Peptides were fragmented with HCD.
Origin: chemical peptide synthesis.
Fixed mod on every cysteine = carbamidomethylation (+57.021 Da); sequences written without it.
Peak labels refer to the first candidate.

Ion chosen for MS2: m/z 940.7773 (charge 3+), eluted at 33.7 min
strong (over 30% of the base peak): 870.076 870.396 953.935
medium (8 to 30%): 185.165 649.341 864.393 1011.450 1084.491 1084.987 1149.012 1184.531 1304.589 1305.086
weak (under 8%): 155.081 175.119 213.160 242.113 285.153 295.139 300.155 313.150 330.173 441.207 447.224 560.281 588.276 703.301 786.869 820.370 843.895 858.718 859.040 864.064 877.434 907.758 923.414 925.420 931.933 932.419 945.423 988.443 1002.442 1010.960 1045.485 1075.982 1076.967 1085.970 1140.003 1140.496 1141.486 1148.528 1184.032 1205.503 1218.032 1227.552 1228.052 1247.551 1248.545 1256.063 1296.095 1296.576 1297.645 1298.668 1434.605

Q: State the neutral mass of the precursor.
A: 2819.310 Da, from (m/z − 1.00728) × 3.

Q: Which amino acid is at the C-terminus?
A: Arginine, i.e. R.

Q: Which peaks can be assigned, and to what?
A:
175.12 y1
649.34 y11++
786.87 y13++
843.90 y14++
925.42 y15++
953.94 y16++
1010.96 y17++
1084.49 y18++
1148.53 y19++
1184.03 y20++
1227.55 y21++
1256.06 y22++
1304.59 y23++
907.76 y24+++
213.16 b2
945.42 y16-NH3++
1002.44 y17-NH3++
1075.98 y18-NH3++
1140.00 y19-NH3++
1247.55 y22-NH3++
185.17 a2
242.11 int. PGS
313.15 int. PGSA
441.21 int. PGSAQ
588.28 int. PGSAQF
1140.50 y19-NH3++ isotope
1305.09 y23++ isotope

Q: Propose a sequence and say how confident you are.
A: VLPGSAQFNGYNCDANLHSRFPAER
Confidence in the match: 0.99
Lower-ranked matches: none